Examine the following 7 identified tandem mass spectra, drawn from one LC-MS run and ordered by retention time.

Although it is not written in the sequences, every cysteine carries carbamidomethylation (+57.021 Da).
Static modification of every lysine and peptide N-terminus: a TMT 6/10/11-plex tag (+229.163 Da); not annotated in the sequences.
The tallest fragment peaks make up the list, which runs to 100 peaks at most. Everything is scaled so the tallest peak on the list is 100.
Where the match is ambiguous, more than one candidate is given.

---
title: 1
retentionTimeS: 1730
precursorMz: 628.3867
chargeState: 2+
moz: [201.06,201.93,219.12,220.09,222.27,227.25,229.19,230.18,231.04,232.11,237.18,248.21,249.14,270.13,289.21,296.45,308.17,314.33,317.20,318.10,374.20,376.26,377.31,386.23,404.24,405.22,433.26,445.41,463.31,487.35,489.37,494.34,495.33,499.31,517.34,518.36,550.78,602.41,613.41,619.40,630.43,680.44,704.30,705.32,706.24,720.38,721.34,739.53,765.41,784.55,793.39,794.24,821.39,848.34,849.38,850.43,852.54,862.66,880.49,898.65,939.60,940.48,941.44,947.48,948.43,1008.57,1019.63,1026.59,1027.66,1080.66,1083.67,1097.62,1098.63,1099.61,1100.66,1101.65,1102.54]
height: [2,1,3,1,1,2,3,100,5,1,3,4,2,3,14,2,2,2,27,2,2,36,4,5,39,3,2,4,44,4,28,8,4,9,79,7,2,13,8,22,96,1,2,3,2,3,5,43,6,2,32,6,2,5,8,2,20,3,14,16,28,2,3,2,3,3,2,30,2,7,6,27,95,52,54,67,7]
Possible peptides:
  SSLIYSK | secure, 99%
Modifications: only the fixed ones
Elemental formula: C52[13C]8H100N10[15N]2O16
Monoisotopic mass: 1254.7589 Da
Precursor neutral mass: 1254.759 Da
Explained peaks: 289.21 [a1], 317.20 [b1], 376.26 [y1 or a2], 386.23 [b2-H2O], 404.24 [b2], 405.22 [b2 M+1], 463.31 [y2], 489.37 [a3], 499.31 [b3-H2O], 517.34 [b3], 518.36 [b3 M+1], 602.41 [a4], 613.41 [b4-NH3], 619.40 [p-H2O++], 630.43 [b4], 739.53 [y4], 793.39 [b5], 794.24 [b5 M+1], 852.54 [y5], 880.49 [b6], 939.60 [y6], 940.48 [y6 M+1]

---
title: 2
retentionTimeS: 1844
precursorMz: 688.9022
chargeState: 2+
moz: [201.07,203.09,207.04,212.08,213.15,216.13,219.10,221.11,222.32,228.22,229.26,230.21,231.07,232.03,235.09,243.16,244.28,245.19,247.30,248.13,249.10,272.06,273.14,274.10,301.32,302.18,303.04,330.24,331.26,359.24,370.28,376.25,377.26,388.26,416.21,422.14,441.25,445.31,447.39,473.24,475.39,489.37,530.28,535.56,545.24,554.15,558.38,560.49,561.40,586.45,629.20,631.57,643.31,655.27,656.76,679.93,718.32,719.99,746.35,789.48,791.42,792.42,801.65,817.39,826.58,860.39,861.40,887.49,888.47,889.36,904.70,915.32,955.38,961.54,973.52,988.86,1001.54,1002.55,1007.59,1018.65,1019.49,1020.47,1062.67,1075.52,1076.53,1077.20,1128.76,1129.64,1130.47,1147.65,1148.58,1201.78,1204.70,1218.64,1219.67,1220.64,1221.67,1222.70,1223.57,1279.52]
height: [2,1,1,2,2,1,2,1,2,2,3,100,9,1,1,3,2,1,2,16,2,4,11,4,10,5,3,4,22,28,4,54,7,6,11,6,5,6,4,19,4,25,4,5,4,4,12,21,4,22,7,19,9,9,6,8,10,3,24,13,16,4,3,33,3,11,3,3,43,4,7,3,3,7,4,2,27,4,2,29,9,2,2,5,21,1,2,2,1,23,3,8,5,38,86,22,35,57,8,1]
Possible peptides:
  EGGLCAALK | secure, 99%
Modifications: only the fixed ones
Elemental formula: C54[13C]8H107N13[15N]2O17S
Monoisotopic mass: 1375.7899 Da
Precursor neutral mass: 1375.790 Da
Explained peaks: 331.26 [a1], 359.24 [b1], 376.25 [y1], 377.26 [y1 M+1], 388.26 [a2], 416.21 [b2], 445.31 [a3], 473.24 [b3], 489.37 [y2], 558.38 [a4], 560.49 [y3], 561.40 [y3 M+1], 586.45 [b4], 631.57 [y4], 679.93 [p-H2O++], 746.35 [b5], 789.48 [a6], 791.42 [y5], 792.42 [y5 M+1], 817.39 [b6], 887.49 [y6-NH3], 888.47 [b7], 889.36 [b7 M+1], 904.70 [y6], 961.54 [y7], 973.52 [a8], 1001.54 [b8], 1002.55 [b8 M+1], 1018.65 [y8], 1019.49 [y8 M+1]

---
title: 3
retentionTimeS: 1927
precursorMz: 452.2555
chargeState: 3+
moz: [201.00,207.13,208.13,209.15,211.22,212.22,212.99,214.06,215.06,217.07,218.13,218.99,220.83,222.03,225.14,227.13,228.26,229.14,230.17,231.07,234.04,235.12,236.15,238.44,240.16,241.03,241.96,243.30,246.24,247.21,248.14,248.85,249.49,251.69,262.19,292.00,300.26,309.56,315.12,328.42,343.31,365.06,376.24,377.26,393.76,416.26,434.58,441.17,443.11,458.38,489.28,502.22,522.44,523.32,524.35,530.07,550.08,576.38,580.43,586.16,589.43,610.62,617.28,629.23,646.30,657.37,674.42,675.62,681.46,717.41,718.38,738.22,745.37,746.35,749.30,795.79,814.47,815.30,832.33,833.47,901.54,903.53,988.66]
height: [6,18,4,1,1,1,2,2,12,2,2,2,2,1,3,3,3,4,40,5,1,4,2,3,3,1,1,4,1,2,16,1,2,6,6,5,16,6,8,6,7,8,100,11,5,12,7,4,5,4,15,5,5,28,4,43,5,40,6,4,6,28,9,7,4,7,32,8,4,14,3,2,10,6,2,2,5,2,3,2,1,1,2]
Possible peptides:
  WNSGASFK | secure, 99%
Modifications: only the fixed ones
Elemental formula: C57[13C]8H97N13[15N]2O16
Monoisotopic mass: 1353.7447 Da
Precursor neutral mass: 1353.745 Da
Explained peaks: 376.24 [y1], 377.26 [y1 M+1], 416.26 [b1], 523.32 [y2], 524.35 [y2 M+1], 617.28 [b3], 674.42 [b4], 681.46 [y4], 717.41 [a5], 745.37 [b5], 746.35 [b5 M+1], 832.33 [b6]

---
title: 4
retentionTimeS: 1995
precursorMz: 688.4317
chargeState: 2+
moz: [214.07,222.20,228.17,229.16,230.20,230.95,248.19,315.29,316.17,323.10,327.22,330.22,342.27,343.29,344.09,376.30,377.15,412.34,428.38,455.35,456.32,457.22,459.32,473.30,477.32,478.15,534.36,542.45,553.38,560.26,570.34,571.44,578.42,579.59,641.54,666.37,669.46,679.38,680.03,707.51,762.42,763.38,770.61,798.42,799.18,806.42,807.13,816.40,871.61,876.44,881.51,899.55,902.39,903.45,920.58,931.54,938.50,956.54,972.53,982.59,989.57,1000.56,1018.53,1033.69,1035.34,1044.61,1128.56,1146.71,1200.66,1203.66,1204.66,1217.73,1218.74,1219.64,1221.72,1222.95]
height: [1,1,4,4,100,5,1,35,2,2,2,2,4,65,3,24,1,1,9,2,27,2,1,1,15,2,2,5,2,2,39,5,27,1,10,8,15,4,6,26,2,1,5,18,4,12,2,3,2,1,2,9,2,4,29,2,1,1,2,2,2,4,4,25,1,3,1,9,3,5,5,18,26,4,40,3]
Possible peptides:
  LINVETTK | secure, 99%
Modifications: only the fixed ones
Elemental formula: C56[13C]8H112N12[15N]2O18
Monoisotopic mass: 1374.8488 Da
Precursor neutral mass: 1374.849 Da
Explained peaks: 315.29 [a1], 343.29 [b1], 376.30 [y1], 377.15 [y1 M+1], 428.38 [a2], 456.32 [b2], 457.22 [b2 M+1], 477.32 [y2], 478.15 [y2 M+1], 542.45 [a3], 570.34 [b3], 571.44 [b3 M+1], 578.42 [y3], 579.59 [y3 M+1], 641.54 [a4], 669.46 [b4], 679.38 [p-H2O++], 707.51 [y4], 770.61 [a5], 798.42 [b5], 806.42 [y5], 881.51 [b6-H2O], 899.55 [b6], 903.45 [y6-NH3], 920.58 [y6], 982.59 [b7-H2O], 1000.56 [b7], 1033.69 [y7]

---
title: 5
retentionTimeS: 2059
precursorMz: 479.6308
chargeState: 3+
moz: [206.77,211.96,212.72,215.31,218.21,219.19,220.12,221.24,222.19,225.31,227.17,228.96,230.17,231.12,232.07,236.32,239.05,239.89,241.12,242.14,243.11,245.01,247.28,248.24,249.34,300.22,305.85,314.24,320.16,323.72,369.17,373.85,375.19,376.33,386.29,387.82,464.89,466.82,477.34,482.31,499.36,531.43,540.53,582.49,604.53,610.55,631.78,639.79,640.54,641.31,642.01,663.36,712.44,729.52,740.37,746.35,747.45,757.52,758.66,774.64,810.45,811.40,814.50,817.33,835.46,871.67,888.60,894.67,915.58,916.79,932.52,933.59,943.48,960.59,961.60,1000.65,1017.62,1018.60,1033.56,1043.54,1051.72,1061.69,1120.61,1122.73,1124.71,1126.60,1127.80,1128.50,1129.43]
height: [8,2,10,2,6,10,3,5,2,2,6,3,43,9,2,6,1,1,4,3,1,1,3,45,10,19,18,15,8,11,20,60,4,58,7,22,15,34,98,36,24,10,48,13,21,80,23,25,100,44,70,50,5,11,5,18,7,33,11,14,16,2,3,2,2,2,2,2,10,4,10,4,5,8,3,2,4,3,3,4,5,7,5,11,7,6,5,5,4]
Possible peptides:
  RLQFWTK | secure, 99%
Modifications: only the fixed ones
Elemental formula: C63[13C]8H111N15[15N]2O14
Monoisotopic mass: 1435.8705 Da
Precursor neutral mass: 1435.871 Da
Explained peaks: 314.24 [b3++], 376.33 [y1], 386.29 [b1], 387.82 [b4++], 477.34 [y2], 482.31 [b2-NH3], 499.36 [b2], 531.43 [b6++], 663.36 [y3], 810.45 [y4], 811.40 [y4 M+1], 960.59 [b5], 961.60 [b5 M+1], 1051.72 [y6], 1061.69 [b6]

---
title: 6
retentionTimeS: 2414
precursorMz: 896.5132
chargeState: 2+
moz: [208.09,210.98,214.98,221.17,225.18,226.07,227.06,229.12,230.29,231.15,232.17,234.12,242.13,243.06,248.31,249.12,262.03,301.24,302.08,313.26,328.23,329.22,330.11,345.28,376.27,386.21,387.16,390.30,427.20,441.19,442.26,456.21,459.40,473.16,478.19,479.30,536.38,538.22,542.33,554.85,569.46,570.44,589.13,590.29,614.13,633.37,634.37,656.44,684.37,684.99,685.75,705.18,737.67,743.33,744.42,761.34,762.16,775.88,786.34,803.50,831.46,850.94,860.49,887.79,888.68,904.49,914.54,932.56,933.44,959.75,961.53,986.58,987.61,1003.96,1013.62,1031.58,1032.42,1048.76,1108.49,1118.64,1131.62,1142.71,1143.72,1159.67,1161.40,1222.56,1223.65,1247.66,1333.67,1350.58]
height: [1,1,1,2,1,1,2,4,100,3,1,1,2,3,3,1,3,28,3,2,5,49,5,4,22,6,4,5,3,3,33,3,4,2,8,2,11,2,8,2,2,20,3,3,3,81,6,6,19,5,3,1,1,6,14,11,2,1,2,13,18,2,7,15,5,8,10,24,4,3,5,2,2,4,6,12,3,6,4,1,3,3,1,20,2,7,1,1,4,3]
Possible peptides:
  VLQNFTVQPCK | secure, 99%
Modifications: only the fixed ones
Elemental formula: C75[13C]8H136N18[15N]2O21S
Monoisotopic mass: 1791.0119 Da
Precursor neutral mass: 1791.012 Da
Explained peaks: 301.24 [a1], 329.22 [b1], 376.27 [y1], 442.26 [b2], 536.38 [y2], 542.33 [a3], 554.85 [y7++], 570.44 [b3], 633.37 [y3], 634.37 [y3 M+1], 656.44 [a4], 684.37 [b4], 743.33 [y4-H2O], 744.42 [y4-NH3], 761.34 [y4], 762.16 [y4 M+1], 803.50 [a5], 831.46 [b5], 860.49 [y5], 887.79 [p-H2O++], 904.49 [a6], 914.54 [b6-H2O], 932.56 [b6], 933.44 [b6 M+1], 961.53 [y6], 1013.62 [b7-H2O], 1031.58 [b7], 1032.42 [b7 M+1], 1131.62 [a8], 1142.71 [b8-NH3], 1143.72 [b8-NH3 M+1], 1159.67 [b8], 1222.56 [y8], 1223.65 [y8 M+1], 1333.67 [y9-NH3]

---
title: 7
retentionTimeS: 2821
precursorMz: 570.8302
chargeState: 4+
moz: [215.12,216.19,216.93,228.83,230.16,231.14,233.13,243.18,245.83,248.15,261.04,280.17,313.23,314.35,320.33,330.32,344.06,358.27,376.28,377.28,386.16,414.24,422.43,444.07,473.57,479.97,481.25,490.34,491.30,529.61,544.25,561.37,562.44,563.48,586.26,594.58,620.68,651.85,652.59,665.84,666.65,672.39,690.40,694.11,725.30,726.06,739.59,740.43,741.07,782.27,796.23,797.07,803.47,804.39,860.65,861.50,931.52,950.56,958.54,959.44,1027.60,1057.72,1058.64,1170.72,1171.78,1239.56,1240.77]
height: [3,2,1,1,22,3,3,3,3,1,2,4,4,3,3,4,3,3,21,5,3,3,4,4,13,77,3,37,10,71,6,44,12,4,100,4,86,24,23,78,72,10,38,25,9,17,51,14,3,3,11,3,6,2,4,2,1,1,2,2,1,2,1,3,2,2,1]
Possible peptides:
  KQQDVLCFLEANK | secure, 99%
Modifications: only the fixed ones
Elemental formula: C93[13C]12H173N22[15N]3O28S
Monoisotopic mass: 2279.2916 Da
Precursor neutral mass: 2279.292 Da
Explained peaks: 245.83 [y2++], 376.28 [y1], 377.28 [y1 M+1], 422.43 [b3++], 479.97 [b4++], 490.34 [y2], 491.30 [y2 M+1], 529.61 [b5++], 544.25 [y3-NH3], 561.37 [y3], 562.44 [y3 M+1], 586.26 [b6++], 665.84 [b7++], 672.39 [y4-H2O], 690.40 [y4], 739.59 [b8++], 796.23 [b9++], 803.47 [y5], 804.39 [y5 M+1], 860.65 [b10++], 950.56 [y6], 958.54 [b4], 1057.72 [b5], 1058.64 [b5 M+1], 1170.72 [b6], 1171.78 [b6 M+1]

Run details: The sample analysed here came from Mus musculus. Enzyme: trypsin. What were the spectra measured on? Orbitrap Eclipse. Fragment masses are of low resolution, good to about 0.5 m/z.